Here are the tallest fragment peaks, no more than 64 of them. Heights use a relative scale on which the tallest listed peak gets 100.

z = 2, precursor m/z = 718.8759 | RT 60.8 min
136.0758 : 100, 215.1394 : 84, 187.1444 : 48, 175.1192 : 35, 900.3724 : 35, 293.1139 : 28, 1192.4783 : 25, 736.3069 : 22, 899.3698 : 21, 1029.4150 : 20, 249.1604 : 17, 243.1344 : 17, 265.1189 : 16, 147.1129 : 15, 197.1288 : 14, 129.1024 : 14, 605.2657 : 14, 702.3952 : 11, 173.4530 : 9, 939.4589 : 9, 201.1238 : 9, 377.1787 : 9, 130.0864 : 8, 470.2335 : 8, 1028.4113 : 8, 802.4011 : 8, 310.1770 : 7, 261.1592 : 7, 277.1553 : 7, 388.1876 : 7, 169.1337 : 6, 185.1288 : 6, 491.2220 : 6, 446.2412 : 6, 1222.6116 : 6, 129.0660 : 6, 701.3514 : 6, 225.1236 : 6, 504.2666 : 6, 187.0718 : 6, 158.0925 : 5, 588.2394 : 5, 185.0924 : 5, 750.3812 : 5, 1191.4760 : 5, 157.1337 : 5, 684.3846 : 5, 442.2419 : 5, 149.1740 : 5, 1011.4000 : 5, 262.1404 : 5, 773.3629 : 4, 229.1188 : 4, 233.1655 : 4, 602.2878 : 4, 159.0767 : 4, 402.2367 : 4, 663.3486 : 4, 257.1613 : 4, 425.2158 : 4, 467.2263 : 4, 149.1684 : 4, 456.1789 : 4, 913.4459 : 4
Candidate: TISPVHTVEYYK (very strong)
Modified residues: none
Calculated mass: 1435.7347 Da
Precursor error: +1.8 ppm
Explained intensity: 43%
Bond coverage: 7 of 11
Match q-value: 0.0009
Protein: HMGL-like protein (oadA, D5RB19)
Measured neutral mass: 1435.737 Da
Stretches of unproven order: T1-I2, S3-V5, E9-Y10
Peak labels: y1 at 147.1129; y2 at 310.1770; y4 at 602.2878; y5 at 701.3514; y6 at 802.4011; y7 at 939.4589; y7 2+ at 470.2335; y10 at 1222.6116; b2 at 215.1394; y1-H2O at 129.1024; y1-NH3 at 130.0864; b2-H2O at 197.1288; a2 at 187.1444; internal-EYY at 456.1789; internal-HTVE at 467.2263; internal-PVHTVE at 663.3486; immonium Y at 136.0758

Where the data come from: The sample was sourced from Fusobacterium nucleatum subsp. nucleatum ATCC 23726. Sample conditions: strain: ATCC 23726; material: cells; genome: NZ_CP028109.1. For digestion, trypsin was used. Acquisition details: instrument Orbitrap Fusion, fragmentation HCD.